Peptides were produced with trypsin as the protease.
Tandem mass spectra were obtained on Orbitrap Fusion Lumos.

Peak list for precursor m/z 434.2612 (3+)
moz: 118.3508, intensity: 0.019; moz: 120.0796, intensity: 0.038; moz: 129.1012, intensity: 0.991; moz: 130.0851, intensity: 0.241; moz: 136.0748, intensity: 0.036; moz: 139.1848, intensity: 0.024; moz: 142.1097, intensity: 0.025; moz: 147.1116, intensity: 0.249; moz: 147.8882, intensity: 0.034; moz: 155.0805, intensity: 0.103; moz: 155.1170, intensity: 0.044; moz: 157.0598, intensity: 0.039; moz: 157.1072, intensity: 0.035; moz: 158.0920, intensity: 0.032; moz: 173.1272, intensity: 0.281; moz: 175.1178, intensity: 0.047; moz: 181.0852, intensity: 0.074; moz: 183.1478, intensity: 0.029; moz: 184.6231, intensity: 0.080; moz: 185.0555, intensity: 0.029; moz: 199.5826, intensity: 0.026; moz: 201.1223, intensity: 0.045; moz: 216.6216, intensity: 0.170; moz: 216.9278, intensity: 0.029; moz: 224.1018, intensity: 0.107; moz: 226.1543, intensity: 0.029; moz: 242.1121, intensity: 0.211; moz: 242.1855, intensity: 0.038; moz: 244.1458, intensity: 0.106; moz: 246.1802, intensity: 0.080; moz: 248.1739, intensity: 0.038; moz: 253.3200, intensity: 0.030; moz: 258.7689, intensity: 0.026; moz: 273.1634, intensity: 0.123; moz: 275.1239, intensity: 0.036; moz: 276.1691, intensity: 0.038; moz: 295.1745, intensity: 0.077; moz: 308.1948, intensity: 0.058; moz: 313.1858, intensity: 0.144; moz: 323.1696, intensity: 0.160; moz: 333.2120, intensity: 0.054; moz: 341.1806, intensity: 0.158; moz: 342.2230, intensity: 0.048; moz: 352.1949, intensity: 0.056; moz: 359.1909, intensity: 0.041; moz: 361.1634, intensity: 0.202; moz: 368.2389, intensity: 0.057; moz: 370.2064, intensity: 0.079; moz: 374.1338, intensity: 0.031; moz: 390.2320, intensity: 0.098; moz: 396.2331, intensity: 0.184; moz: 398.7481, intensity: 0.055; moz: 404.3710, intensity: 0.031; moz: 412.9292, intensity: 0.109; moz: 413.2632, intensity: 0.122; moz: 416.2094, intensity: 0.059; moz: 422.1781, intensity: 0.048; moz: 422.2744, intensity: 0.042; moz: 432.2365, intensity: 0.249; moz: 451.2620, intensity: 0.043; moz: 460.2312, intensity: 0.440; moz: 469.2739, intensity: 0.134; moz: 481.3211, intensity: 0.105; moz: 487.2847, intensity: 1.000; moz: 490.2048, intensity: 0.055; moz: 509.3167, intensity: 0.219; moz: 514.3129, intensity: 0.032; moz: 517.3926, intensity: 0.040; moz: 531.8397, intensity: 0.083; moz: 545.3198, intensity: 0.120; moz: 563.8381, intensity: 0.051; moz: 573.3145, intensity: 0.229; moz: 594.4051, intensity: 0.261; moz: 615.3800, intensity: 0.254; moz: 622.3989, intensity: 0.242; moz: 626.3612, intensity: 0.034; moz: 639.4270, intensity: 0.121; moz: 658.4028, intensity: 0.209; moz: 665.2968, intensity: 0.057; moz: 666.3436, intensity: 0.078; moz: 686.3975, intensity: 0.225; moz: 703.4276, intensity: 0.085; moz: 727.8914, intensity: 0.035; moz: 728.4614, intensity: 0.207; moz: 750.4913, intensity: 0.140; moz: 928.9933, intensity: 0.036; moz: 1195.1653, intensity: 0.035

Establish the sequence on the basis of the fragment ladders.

The neutral mass of the precursor (m/z 434.2612, 3+) is 1299.762 Da.

Reading the y ions from the C-terminus, with water plus a proton (19.018) as the start:
y1 147.1116: +128.0938 = K
y2 246.1802: +99.0686 = V
y3 333.2120: +87.0318 = S
y4 390.2320: +57.0200 = G
y5 487.2847: +97.0527 = P
y6 615.3800: +128.0953 = K
y7 728.4614: +113.0814 = L/I
Subtracting the last y ion from MH+: 572.31 = a gap (residues unknown)

Start at 1.007 (a proton) and follow the b series from the N-terminus:
b? 361.1634: +360.1561 = a gap (residues unknown)
b? 460.2312: +99.0678 = V
b? 573.3145: +113.0833 = L/I
b? 686.3975: +113.0830 = L/I

Result: <360.1561>VLLKPGSVK, incomplete where a mass is shown. Any L could be I.

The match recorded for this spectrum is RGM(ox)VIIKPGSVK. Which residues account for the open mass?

The gap of 360.1561 is RGM(ox), calculated 360.158.
Peptide mass: 1299.770 Da (calculated).

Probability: 0.99
Identified fragments:
y1 147.1116
y2 246.1802
y3 333.2120
y4 390.2320
y5 487.2847
y5²⁺ 244.1458
y6 615.3800
y6²⁺ 308.1948
y7 728.4614
b3 361.1634
b3²⁺ 181.0852
b4 460.2312
b5 573.3145
b6 686.3975
y1-H2O 129.1012
y1-NH3 130.0851
y5-H2O 469.2739
y11-H2O²⁺ 563.8381
b4-CH4SO 396.2331
b5-CH4SO 509.3167
b6-CH4SO 622.3989
b7-CH4SO 750.4913
b7-H2O²⁺ 398.7481
a4 432.2365
a5 545.3198
a6 658.4028
parent-CH4SO³⁺ 412.9292
int. PGS-H2O 224.1018
int. PGS 242.1121
int. PGSV 341.1806
int. KPGS 370.2064
parent-CH4SO³⁺ iso1 413.2632